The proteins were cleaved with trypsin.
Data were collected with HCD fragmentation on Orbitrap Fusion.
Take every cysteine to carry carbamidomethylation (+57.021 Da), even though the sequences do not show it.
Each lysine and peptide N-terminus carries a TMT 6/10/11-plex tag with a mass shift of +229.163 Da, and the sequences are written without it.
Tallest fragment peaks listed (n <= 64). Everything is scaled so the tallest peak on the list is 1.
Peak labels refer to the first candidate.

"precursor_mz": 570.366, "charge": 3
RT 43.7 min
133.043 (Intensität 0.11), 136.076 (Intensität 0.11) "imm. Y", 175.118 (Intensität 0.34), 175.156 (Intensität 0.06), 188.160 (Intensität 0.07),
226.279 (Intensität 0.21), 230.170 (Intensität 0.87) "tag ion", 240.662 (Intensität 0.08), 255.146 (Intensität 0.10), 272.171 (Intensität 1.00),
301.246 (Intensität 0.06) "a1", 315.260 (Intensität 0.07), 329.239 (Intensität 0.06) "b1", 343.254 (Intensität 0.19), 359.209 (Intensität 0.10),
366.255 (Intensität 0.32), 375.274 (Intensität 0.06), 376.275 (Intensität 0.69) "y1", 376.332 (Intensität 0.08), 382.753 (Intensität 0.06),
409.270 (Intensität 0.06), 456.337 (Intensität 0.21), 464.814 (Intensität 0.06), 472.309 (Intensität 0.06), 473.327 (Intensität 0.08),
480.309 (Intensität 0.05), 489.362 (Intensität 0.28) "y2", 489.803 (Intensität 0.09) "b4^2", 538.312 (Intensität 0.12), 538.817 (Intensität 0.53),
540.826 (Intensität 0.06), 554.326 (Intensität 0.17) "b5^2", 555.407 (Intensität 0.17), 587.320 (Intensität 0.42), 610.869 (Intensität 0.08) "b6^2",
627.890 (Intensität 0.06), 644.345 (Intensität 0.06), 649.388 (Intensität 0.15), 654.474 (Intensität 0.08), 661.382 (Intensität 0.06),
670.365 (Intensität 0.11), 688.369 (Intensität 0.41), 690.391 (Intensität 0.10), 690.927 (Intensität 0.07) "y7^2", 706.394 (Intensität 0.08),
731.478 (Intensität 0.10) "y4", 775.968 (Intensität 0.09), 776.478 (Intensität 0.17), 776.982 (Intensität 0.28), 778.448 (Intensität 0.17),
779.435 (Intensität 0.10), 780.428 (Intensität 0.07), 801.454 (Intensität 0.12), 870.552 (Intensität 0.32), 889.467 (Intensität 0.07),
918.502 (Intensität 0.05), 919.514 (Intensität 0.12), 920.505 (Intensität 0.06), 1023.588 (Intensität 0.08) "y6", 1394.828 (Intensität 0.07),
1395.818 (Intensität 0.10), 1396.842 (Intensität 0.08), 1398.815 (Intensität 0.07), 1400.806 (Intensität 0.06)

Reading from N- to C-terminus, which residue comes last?
K (lysine).

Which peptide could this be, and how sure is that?
VKYEELLK
How sure: firm, 98%
Other possibilities: none

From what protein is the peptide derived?
Cerebellar degeneration-related protein 2 (CDR2, Q01850), residues 358 to 365.

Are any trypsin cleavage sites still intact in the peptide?
1 missed, following K2.

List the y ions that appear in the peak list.
y1, y2, y4, y6 and y7.